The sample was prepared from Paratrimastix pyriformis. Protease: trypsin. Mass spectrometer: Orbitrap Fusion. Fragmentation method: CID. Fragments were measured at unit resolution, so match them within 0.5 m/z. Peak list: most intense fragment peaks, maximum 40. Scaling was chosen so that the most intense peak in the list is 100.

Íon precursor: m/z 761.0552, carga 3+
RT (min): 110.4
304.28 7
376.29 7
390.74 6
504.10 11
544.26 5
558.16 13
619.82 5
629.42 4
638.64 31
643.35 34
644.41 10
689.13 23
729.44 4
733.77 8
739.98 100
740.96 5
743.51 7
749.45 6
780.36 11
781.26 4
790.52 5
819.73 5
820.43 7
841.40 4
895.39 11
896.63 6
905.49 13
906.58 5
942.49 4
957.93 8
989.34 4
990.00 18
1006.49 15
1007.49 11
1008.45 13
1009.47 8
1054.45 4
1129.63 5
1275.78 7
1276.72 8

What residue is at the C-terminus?
R, that is, arginine.

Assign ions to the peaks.
y2 +ER	304.28
y6	780.36
y6++	390.74
y7 +D	895.39
y8 +L	1008.45
y11 +PGI	1275.78
y11++	638.64
y12++ +T	689.13
b2 +(+229.16)-WQ	544.26
b4 +VM(+15.99)	790.52
b5 +D	905.49
b6 +T	1006.49
y11-H2O++	629.42
y5 or b3	643.35
y6 13C	781.26
b5 13C	906.58
b6 13C	1007.49
y8 13C	1009.47

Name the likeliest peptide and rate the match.
(+229.16)-WQVM(+15.99)DTPGILDHPLEER 0.99

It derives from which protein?
Nucleolar GTP-binding protein 1 (PAPYR_7675, A0ABQ8UF03), residues 217 to 233.

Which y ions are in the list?
y2, y6, y7, y8, y11 and y12.

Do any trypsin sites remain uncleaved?
Zero missed sites.